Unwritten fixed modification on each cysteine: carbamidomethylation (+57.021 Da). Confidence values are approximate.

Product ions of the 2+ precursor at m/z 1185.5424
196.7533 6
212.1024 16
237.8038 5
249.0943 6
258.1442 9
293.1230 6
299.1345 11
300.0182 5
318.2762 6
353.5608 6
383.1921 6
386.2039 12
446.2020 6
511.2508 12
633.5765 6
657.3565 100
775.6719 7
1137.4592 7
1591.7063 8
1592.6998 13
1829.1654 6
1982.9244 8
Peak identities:
- 657.3565: y6
- 1591.7063: y14
- 446.2020: b4
- 258.1442: y2-17
- 386.2039: y3-18
- 212.1024: int PN
- 299.1345: int PNS
- 383.1921: int PGVE
- 511.2508: int PGVEQ
- 1592.6998: y14 M+1
Candidate sequences:
1. AYPNSFVGDEEEDFIPGVEQK (prob. 0.60)
2. other (prob. 0.40)
Measured neutral mass: 2369.070 Da

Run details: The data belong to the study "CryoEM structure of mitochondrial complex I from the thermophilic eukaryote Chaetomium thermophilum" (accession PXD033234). Organism: Thermochaetoides thermophila. Mitochondrial complex I was purified from the thermophilic fungus Chaetomium thermophilum for a cryo-EM structure study. A single proteomic run checks the protein composition of the purified complex. Digestion enzyme: trypsin. MS/MS on Orbitrap Fusion Lumos, fragmentation by HCD.